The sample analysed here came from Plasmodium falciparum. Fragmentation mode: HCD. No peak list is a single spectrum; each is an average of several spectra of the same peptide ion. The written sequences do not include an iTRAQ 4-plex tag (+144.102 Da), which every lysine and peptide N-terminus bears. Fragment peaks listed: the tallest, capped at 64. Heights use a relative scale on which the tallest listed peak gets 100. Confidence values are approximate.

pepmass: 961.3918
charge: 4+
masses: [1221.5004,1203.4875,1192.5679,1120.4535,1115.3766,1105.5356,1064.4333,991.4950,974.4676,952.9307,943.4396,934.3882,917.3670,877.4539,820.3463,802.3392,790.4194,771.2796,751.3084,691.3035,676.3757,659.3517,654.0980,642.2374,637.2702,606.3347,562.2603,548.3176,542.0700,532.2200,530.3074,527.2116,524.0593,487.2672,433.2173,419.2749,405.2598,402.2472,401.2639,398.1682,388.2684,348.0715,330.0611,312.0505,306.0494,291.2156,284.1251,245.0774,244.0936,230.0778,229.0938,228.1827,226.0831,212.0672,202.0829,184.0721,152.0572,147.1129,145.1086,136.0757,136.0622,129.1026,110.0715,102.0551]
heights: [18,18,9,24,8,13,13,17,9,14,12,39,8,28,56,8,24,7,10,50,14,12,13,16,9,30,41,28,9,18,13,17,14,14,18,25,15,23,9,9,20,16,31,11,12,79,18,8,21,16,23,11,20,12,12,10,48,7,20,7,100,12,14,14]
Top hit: SSNEEENEGTPADNEDENDDSNNSNNSNQEQK (very high)
Modifications: only the fixed ones | Matched intensity: 62% | Bond coverage: 16 of 31 | Residues the ladder does not order: S1-N3, E8-G9, P11-N23
Peak annotations:
291.2156  y1 +K
419.2749  y2 +Q
548.3176  y3 +E
676.3757  y4 +Q
790.4194  y5 +N
877.4539  y6 +S
991.4950  y7 +N
1105.5356  y8 +N
1192.5679  y9 +S
433.2173  b3 +SSN
562.2603  b4 +E
691.3035  b5 +E
820.3463  b6 +E
934.3882  b7 +N
1120.4535  b9 +EG
1221.5004  b10 +T
401.2639  y2-H2O
402.2472  y2-NH3
530.3074  y3-H2O
659.3517  y4-NH3
974.4676  y7-NH3
802.3392  b6-H2O
917.3670  b7-NH3
1203.4875  b10-H2O
184.0721  int SN-H2O
202.0829  int SN
226.0831  int NE-H2O
229.0938  int NN
230.0778  int DN
244.0936  int NE
245.0774  int ED
284.1251  int PAD
398.1682  int PADN
527.2116  int PADNE
642.2374  int PADNED
102.0551  immonium E
145.1086  cleaved tag